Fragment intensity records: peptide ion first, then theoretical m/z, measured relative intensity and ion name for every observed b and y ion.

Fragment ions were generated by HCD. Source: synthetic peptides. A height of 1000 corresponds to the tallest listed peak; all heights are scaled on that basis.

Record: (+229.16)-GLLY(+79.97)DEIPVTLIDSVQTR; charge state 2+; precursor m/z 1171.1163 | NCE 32
{175.119, 150} (y1); {276.167, 70} (y2);
{287.192, 210} (b1); {400.276, 330} (b2);
{404.225, 80} (y3); {503.294, 40} (y4);
{513.360, 290} (b3); {590.326, 890} (y5);
{705.353, 150} (y6); {756.389, 140} (b4);
{818.437, 120} (y7); {871.416, 490} (b5);
{931.521, 90} (y8); {1000.459, 530} (b6);
{1032.568, 160} (y9); {1113.543, 830} (b7);
{1131.637, 1000} (y10); {1228.690, 970} (y11);
{1309.664, 90} (b9); {1341.774, 130} (y12);
{1470.816, 250} (y13); {1585.843, 100} (y14);
{1636.880, 40} (b12); {1751.907, 120} (b13);
{1828.873, 40} (y15); {1941.957, 60} (y16)

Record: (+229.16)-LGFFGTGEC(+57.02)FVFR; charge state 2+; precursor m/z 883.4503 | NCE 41
{175.119, 1000} (y1); {322.187, 230} (y2);
{343.254, 590} (b1); {400.276, 710} (b2);
{421.256, 110} (y3); {547.344, 620} (b3);
{568.324, 180} (y4); {694.413, 370} (b4);
{712.327, 20} (y12 2+); {728.355, 390} (y5);
{751.434, 350} (b5); {852.482, 260} (b6);
{857.397, 40} (y6); {909.503, 300} (b7);
{914.419, 150} (y7); {1015.467, 90} (y8);
{1038.546, 510} (b8); {1072.488, 260} (y9);
{1198.576, 250} (b9); {1219.556, 200} (y10);
{1345.645, 70} (b10); {1366.625, 90} (y11);
{1423.646, 340} (y12)

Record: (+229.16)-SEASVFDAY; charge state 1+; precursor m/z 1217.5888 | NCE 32
{253.118, 10} (y2); {317.202, 100} (b1);
{446.245, 240} (b2); {517.282, 270} (b3);
{604.314, 730} (b4); {703.382, 440} (b5);
{850.451, 210} (b6); {965.478, 1000} (b7);
{1036.515, 220} (b8)

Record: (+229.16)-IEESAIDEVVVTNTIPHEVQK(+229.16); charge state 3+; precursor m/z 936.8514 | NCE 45
{343.254, 530} (b1); {376.276, 880} (y1);
{472.297, 310} (b2); {504.334, 310} (y2);
{601.339, 340} (b3); {603.403, 310} (y3);
{688.371, 460} (b4); {732.445, 330} (y4);
{759.409, 1000} (b5); {869.504, 100} (y5);
{872.493, 310} (b6); {966.557, 260} (y6);
{987.520, 760} (b7); {1116.562, 730} (b8);
{1215.631, 230} (b9); {1314.699, 60} (b10)

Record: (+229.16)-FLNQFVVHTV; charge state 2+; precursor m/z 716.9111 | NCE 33
{110.071, 730} (H immonium); {219.134, 80} (y2);
{356.193, 520} (y3); {377.239, 150} (b1);
{455.261, 80} (y4); {490.323, 140} (b2);
{554.330, 20} (y5); {604.366, 110} (b3);
{607.848, 420} (b8 2+); {658.372, 380} (b9 2+);
{732.424, 450} (b4); {879.493, 600} (b5);
{978.561, 880} (b6); {1056.584, 10} (y9);
{1077.629, 1000} (b7); {1214.688, 20} (b8)